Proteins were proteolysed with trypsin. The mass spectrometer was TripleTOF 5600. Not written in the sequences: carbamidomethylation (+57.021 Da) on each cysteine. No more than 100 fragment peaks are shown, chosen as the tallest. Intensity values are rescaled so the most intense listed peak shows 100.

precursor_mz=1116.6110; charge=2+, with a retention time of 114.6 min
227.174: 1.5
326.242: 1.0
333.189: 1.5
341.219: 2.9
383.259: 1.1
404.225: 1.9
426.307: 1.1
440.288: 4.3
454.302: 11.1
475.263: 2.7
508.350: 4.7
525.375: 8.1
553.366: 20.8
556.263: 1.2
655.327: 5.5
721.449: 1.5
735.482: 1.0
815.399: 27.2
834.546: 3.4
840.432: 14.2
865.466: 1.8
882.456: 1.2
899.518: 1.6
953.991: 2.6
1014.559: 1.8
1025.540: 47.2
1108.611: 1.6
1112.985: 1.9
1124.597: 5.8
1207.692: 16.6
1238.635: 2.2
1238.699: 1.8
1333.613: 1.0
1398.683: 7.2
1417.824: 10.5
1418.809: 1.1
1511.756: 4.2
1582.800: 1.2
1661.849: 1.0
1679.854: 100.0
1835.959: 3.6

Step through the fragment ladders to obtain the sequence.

Precursor m/z = 1116.6110, charge = 2+, neutral mass = 2231.207 Da.

y ions, from the C-terminus, starting at water plus a proton (19.018):
y(n) 333.189: +314.171 = a gap, perhaps K + W
y(n) 404.225: +71.036 = A
y(n) 475.263: +71.038 = A
y(n) 815.399: +340.136 = an unassigned stretch
y(n) 1025.540: +210.141 = a gap, perhaps L/I + P
y(n) 1124.597: +99.057 = V
y(n) 1238.635: +114.038 = N
y(n) 1398.683: +160.048 = C(+57.02)
y(n) 1511.756: +113.073 = L/I
y(n) 1582.800: +71.044 = A
y(n) 1679.854: +97.054 = P
y(n) 1835.959: +156.105 = a gap, perhaps R, or G + V
The gap from the last y ion to the whole peptide (MH+) is 396.26, which corresponds to an unassigned stretch

b series, N-terminal end first, starting from the mass of a proton (1.007):
b2 227.174: +226.167 = possibly L/I + L/I
b3 326.242: +99.068 = V
b(n) 454.302: +128.060 = a gap, perhaps Q, or A + G
b(n) 553.366: +99.064 = V
b(n) 721.449: +168.083 = a gap, perhaps A + P
b(n) 834.546: +113.097 = L/I
b(n) 1108.611: +274.065 = a gap, perhaps C(+57.02) + N
b(n) 1207.692: +99.081 = V
b(n) 1417.824: +210.132 = a gap, perhaps L/I + P

Given the precursor mass, the b ion at 326.242 and the y ion at 1835.959 break bonds that are 71.02 apart: A
Given the precursor mass, the b ion at 454.302 and the y ion at 1835.959 break bonds that are 57.04 apart: G

Sequence with mass gaps: <gap 226.167>VAGVPALCNV<gap 210.132><gap 340.136>AA<gap 314.171>. L = Leu or Ile.

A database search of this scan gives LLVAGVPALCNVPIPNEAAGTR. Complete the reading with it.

Gap 226.167 -> LL (226.168)
Gap 210.132 -> PI (210.137)
Gap 340.136 -> PNE (340.138)
Gap 314.171 -> GTR (314.170)
Calculated mass 2231.210 Da; observed 2231.207 Da.

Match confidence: very high, 99%
Explained peaks: 333.189 = y3+, 404.225 = y4+, 475.263 = y5+, 815.399 = y8+, 1025.540 = y10+, 1124.597 = y11+, 1238.635 = y12+, 1398.683 = y13+, 1511.756 = y14+, 1582.800 = y15+, 1679.854 = y16+, 840.432 = y16++, 1835.959 = y18+, 953.991 = y19++, 227.174 = b2+, 326.242 = b3+, 454.302 = b5+, 553.366 = b6+, 721.449 = b8+, 834.546 = b9+, 1108.611 = b11+, 1207.692 = b12+, 1417.824 = b14+, 1661.849 = y16-H2O+, 426.307 = a5+, 525.375 = a6+, 341.219 = int LVAG, 655.327 = int PALCNV